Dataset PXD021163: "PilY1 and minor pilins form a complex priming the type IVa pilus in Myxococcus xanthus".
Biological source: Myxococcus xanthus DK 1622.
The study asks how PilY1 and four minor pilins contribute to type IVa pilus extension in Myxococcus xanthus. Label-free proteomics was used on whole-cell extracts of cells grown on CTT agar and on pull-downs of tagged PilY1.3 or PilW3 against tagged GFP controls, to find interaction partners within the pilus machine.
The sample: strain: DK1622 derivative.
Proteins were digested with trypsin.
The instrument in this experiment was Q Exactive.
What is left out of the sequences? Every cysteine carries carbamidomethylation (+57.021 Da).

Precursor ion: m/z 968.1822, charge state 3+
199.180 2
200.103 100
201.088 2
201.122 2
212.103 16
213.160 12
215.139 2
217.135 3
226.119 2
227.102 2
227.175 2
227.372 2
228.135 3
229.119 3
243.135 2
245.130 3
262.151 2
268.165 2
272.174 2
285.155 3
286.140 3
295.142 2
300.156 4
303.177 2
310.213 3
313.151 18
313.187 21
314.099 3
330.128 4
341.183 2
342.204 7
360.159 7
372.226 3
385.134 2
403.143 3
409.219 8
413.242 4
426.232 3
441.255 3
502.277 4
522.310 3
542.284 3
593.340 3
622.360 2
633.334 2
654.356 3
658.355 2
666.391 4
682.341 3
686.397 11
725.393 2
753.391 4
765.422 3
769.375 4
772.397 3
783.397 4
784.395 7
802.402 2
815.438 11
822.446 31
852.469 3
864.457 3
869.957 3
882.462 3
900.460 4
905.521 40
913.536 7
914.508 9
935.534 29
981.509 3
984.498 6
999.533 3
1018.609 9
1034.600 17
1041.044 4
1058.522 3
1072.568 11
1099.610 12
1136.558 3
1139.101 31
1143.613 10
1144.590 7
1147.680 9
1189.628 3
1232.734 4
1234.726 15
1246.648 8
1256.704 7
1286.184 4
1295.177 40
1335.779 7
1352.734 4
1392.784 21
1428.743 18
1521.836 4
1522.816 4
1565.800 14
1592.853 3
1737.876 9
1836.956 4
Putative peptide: AQLPNTPVLMVTAHGDIASAVEAIQAGAR isolated at M+1
ID confidence: fairly confident, 85%
Chemical formula: C125H209N37O40S | Neutral mass: 2901.525 Da (M+1 peak) | Order taken from the database: A1-Q2, P7-V8, T12-A13, G15-D16, S19-A20, A23-I24, Q25-A26, G27-R29
Assigned peaks: 200.103 (b2) | 201.088 (internal EA) | 201.122 (internal VT) | 212.103 (internal PN) | 213.160 (internal VL) | 217.135 (internal LM-CO) | 229.119 (internal DI) | 245.130 (internal LM) | 286.140 (internal GDI) | 295.142 (internal PNT-H2O) | 300.156 (internal DIA) | 303.177 (y3) | 310.213 (internal PVL) | 313.151 (internal PNT) | 313.187 (b3) | 409.219 (internal VTAH) | 413.242 (internal VEAI) | 426.232 (internal LPNT) | 441.255 (internal PVLM) | 502.277 (y5) | 622.360 (internal PNTPVL) | 686.397 (y7) | 783.397 (y16++) | 815.438 (y8) | 914.508 (y9) | 984.498 (y20++) | 1041.044 (y21++) | 1072.568 (y11) | 1139.101 (y23++) | 1143.613 (y12) | 1189.628 (y24++) | 1246.648 (y25++) | 1256.704 (y13) | 1286.184 (y26-H2O++) | 1295.177 (y26++) | 1428.743 (y15) | 1565.800 (y16) | 1737.876 (y18) | 1836.956 (y19)